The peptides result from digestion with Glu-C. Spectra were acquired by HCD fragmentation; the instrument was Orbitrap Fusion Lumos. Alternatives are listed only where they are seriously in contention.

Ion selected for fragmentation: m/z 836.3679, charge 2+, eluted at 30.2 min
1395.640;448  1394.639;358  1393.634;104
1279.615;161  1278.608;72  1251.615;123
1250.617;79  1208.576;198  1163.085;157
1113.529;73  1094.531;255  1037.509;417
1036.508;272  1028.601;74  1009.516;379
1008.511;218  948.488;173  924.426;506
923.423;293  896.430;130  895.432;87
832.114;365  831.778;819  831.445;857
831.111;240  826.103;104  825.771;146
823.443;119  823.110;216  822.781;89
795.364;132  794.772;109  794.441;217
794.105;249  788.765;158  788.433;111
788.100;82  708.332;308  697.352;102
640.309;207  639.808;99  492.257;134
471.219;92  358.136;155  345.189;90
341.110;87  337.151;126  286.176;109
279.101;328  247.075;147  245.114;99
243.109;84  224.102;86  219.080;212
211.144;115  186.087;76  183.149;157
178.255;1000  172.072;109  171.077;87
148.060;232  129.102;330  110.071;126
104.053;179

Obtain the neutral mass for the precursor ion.
First m/z − 1.00728, then × 2: 1670.721 Da.

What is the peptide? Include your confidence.
RSTFTDSQLGNADME
Conf.: 0.99

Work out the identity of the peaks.
immonium M (104.053), y1 (148.060), y2 (279.101), b3 (345.189), b4 (492.257), b12^2 (639.808), b6 (708.332), b7 (795.364), a8 (895.432), b8 (923.423), a9 (1008.511), b9 (1036.508), a12 (1250.617), b12 (1278.608), b13 (1393.634)

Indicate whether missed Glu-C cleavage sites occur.
No missed sites.

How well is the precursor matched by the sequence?
Theoretical m/z 836.3676; mass error +0.4 ppm.

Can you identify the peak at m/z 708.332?
The peak at m/z 708.332 comes from b6, that is, the first 6 residues (RSTFTD), charge 1+.

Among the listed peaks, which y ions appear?
y1 and y2.